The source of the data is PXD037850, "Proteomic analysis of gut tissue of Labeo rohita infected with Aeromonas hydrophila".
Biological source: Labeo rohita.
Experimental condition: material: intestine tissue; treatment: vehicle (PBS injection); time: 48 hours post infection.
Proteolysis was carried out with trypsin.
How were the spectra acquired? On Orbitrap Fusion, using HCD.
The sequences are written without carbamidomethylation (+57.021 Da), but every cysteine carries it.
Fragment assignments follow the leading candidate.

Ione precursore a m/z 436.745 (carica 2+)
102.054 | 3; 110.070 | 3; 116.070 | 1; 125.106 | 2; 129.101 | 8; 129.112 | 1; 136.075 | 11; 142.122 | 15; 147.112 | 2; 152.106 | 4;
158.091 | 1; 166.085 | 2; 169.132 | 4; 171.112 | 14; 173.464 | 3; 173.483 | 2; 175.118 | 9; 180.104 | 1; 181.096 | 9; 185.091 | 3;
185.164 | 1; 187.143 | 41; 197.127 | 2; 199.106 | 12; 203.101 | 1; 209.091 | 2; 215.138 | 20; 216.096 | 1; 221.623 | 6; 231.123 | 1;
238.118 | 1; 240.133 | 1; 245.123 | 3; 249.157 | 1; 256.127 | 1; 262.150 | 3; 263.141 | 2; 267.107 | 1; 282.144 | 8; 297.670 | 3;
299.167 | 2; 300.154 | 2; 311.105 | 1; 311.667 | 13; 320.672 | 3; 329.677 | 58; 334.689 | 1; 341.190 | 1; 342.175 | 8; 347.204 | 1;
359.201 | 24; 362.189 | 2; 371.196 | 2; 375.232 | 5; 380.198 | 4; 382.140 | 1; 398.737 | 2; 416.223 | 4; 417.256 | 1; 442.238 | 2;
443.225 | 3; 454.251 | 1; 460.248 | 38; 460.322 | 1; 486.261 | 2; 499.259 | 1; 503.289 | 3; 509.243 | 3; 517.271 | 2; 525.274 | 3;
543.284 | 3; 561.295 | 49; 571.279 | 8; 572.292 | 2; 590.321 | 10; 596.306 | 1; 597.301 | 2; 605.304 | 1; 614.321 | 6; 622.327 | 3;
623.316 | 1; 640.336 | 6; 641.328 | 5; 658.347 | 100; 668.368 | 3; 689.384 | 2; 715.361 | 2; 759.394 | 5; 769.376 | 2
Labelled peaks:
129.112: imm. R
158.091: y1-NH3
171.112: int TP-CO
175.118: y1
181.096: int TP-H2O
185.091: int PS
187.143: a2
197.127: b2-H2O
199.106: int TP
203.101: int TT
215.138: b2
221.623: y4-H2O++
245.123: y2-NH3
262.150: y2
282.144: int TPT-H2O
300.154: int TPT
320.672: y6-H2O++
329.677: y6++
341.190: y3-H2O
342.175: y3-NH3
359.201: y3
371.196: y7-H2O++
380.198: y7++
442.238: y4-H2O
443.225: y4-NH3
460.248: y4
543.284: y5-H2O
561.295: y5
640.336: y6-H2O
658.347: y6
759.394: y7
Peptide matches:
  ITPTTPSR | 99%
Monoisotopic mass: 871.4763 Da | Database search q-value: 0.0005 | Residues whose order the peaks leave open: none